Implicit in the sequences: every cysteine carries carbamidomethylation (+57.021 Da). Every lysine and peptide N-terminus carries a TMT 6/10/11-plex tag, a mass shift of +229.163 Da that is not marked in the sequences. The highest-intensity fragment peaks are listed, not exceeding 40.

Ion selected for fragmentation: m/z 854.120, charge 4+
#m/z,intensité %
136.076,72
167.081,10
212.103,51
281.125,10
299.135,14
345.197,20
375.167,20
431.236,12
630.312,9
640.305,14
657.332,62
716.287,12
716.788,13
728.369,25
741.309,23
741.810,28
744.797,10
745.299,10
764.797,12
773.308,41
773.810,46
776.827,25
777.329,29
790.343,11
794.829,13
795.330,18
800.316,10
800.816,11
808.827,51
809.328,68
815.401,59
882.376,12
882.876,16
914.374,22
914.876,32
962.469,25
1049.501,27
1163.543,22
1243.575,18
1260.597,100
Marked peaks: y3 +QQR = 431.236, y5 +PE = 657.332, y6 +A = 728.369, y7 +S = 815.401, y8 +F = 962.469, y9 +S = 1049.501, y10 +N = 1163.543, y11 +P = 1260.597, b1 +D = 345.197, b4 +GPM = 630.312, b5 +C = 790.343, b10++ = 716.287, b11++ +G = 744.797, b12++ +G = 773.308, b13++ +A = 808.827, b15++ +PN = 914.374, y5-NH3 = 640.305, y11-NH3 = 1243.575, b12-NH3++ = 764.797, b13-NH3++ = 800.316, internal PN = 212.103, internal PNS-H2O = 281.125, internal PNS = 299.135, internal PNY = 375.167, imm. Y = 136.076, b10++ 13C = 716.788, b11++ 13C = 745.299, b12++ 13C = 773.810, b13-NH3++ 13C = 800.816, b13++ 13C = 809.328, b15++ 13C = 914.876
Peptide candidates:
* DGPMCM(ox)HDNQGGAPNYYPNSFSAPEQQR [high, 98%]
PTMs: oxidation on M6; Formula: C140[13C]4H210N41[15N]O49S3; Intensity explained: 84%; Protein match: Catalase (Cat, P24270); Species: Mus musculus; Precursor neutral mass: 3412.451 Da

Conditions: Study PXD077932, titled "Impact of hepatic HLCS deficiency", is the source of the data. Sample origin: Mus musculus. Conditions of this sample: run type: fraction series; material: liver; genotype: Hlcs floxed; time: 24 h fasted; tmt mix: eGFP-injected control and iCre-injected Hlcs liver knockout; fraction: 23. Proteolysis: trypsin. The peptide ions were fragmented by HCD; the mass spectrometer was Orbitrap Fusion Lumos.